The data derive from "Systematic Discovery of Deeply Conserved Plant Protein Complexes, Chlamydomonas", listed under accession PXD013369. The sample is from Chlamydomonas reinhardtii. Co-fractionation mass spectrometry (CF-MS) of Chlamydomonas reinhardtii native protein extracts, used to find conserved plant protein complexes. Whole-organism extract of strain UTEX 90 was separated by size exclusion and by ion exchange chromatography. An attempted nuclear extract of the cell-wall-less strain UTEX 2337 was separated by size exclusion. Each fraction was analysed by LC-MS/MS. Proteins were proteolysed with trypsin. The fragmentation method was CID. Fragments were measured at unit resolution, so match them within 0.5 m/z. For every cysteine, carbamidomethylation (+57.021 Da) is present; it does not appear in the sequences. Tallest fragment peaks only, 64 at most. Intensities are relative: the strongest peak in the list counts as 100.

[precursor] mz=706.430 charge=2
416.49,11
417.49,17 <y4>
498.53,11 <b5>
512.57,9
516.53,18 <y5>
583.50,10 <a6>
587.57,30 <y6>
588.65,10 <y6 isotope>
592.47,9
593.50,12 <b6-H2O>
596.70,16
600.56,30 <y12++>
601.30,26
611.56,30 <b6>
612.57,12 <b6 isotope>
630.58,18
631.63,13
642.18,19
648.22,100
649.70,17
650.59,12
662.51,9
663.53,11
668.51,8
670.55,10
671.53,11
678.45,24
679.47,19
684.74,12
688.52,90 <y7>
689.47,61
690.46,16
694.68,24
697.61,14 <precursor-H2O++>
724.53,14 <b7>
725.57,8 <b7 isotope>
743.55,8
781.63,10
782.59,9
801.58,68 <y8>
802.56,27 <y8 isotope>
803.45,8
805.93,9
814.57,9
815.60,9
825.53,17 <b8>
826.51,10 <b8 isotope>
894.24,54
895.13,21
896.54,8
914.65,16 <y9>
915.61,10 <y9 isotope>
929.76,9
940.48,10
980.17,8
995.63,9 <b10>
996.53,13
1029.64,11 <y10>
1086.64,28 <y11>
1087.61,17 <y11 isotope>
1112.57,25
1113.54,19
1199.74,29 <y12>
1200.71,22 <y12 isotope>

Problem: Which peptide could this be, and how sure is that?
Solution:
* LVLGDIITAVNGVK - 0.99

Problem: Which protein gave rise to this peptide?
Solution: PDZ domain-containing protein (CHLRE_02g088400v5, A0A2K3E132), residues 368 to 381.